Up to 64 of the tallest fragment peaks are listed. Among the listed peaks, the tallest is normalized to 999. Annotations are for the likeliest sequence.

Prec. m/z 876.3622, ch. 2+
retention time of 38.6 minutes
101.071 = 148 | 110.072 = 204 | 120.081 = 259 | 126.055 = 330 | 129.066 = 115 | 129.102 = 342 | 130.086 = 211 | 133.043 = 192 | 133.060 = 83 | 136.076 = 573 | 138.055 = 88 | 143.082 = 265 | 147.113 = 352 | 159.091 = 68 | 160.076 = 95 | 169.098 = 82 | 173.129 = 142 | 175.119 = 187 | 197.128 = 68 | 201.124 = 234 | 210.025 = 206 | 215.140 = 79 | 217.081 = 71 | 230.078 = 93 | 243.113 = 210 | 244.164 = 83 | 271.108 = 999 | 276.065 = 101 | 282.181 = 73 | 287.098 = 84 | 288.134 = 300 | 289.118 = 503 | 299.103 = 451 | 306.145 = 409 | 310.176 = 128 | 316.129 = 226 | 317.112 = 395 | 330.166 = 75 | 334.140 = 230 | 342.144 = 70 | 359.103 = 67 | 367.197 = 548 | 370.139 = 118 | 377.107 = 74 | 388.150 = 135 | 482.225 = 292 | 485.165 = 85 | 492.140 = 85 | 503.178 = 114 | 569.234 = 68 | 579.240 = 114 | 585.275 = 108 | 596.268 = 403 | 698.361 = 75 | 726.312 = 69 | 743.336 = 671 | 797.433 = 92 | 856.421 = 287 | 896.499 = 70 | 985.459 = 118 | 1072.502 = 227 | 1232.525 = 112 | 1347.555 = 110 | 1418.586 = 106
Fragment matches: 147.113: y(1) | 310.176: y(2) | 367.197: y(3) | 482.225: y(4) | 596.268: y(5) | 743.336: y(6) | 856.421: y(7) | 985.459: y(8) | 1072.502: y(9) | 1232.525: y(10) | 1347.555: y(11) | 1418.586: y(12) | 334.140: b(2) | 129.102: y(1)-H2O | 130.086: y(1)-NH3 | 579.240: y(5)-NH3 | 726.312: y(6)-NH3 | 316.129: b(2)-H2O | 317.112: b(2)-NH3 | 388.150: b(3)-NH3 | 503.178: b(4)-NH3 | 143.082: a(1) | 306.145: a(2) | 217.081: int. SE | 230.078: int. ND | 276.065: int. DC[+57.0215] | 287.098: int. NDG | 330.166: int. SEI | 492.140: int. DC[+57.0215]SE | 101.071: imm Q | 120.081: imm F | 133.043: imm C(cam) | 136.076: imm Y
Match: [+42.0106]-QYADC[+57.0215]SEIFNDGYK
Confidence in the match: firm
Modifications: acetylation on the N-terminus and carbamidomethylation on C5
Chemical formula: C76H106N18O28S
Source protein: Fibrinogen-like protein 1 (FGL1, Q08830)
Residues: 79-92
Protein's organism: Homo sapiens
Measured neutral mass: 1750.710 Da
Stretches of unproven order: Q1-Y2

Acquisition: The sample derives from Homo sapiens. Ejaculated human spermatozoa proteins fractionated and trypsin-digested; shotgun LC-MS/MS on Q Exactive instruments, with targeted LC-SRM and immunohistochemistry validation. Recorded for this sample: material: ejaculated spermatozoa. Digestion protease: trypsin. The fragments were produced by HCD.